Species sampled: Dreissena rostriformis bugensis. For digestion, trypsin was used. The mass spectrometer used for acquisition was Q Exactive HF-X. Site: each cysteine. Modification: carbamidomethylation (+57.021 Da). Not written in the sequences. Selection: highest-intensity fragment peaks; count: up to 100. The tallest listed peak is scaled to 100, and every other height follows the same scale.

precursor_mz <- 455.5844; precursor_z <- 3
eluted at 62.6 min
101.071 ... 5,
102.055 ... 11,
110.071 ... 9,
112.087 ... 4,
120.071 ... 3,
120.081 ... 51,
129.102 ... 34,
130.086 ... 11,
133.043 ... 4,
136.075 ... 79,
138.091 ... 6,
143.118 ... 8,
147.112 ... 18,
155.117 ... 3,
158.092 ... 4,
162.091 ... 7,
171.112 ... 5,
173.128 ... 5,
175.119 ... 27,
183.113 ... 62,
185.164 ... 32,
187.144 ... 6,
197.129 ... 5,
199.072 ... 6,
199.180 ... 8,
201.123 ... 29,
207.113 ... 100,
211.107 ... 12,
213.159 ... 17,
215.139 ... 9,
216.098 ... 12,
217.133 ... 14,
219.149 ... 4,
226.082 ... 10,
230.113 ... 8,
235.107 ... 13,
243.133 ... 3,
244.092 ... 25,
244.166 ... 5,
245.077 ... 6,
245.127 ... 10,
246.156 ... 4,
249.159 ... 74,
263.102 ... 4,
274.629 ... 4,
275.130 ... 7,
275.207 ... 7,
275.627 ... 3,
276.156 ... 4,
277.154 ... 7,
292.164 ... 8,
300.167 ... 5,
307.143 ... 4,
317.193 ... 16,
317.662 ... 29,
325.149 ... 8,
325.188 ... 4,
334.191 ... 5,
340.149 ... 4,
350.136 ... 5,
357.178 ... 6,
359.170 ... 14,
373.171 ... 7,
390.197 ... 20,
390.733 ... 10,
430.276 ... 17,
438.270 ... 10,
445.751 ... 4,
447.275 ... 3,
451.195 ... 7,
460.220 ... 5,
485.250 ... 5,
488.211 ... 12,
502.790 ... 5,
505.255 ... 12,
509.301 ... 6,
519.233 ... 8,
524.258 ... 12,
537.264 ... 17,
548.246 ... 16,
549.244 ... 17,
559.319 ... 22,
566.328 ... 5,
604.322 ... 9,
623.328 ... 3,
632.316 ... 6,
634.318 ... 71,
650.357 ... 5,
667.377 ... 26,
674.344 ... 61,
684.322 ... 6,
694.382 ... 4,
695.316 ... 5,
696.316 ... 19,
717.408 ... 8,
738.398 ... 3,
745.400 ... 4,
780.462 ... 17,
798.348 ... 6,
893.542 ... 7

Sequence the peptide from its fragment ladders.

In neutral form, the 3+ precursor at m/z 455.5844 has a mass of 1363.731 Da.

y ions: C-terminus first, starting mass water plus a proton (19.018):
y1 147.112: +128.094 = K
y2 275.207: +128.095 = K
y3 438.270: +163.063 = Y
y4 566.328: +128.058 = Q
y5 667.377: +101.049 = T
y6 780.462: +113.085 = L/I
y7 893.542: +113.080 = L/I
The whole peptide (MH+) lies 471.20 above the last y ion, matching a stretch that the mass alone does not identify

Partial sequence: (471.20 Da)LLTQYKK. I and L are not distinguished.

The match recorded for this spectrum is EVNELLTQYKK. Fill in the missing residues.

471.20 = EVNE (calculated 471.197)
Whole peptide: calculated 1363.735 Da, measured 1363.731.

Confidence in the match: 0.99
Fragment assignments: 101.071 (Q immonium), 102.055 (a_1), 129.102 (y_1-H2O), 130.086 (y_1-NH3), 136.075 (Y immonium), 147.112 (y_1), 201.123 (a_2), 211.107 (b_2-H2O), 275.207 (y_2), 325.149 (b_3-H2O), 325.188 (y_5-H2O(2+)), 334.191 (y_5(2+)), 390.733 (y_6(2+)), 438.270 (y_3), 447.275 (y_7(2+)), 502.790 (y_8-H2O(2+)), 566.328 (y_4), 667.377 (y_5), 780.462 (y_6), 893.542 (y_7)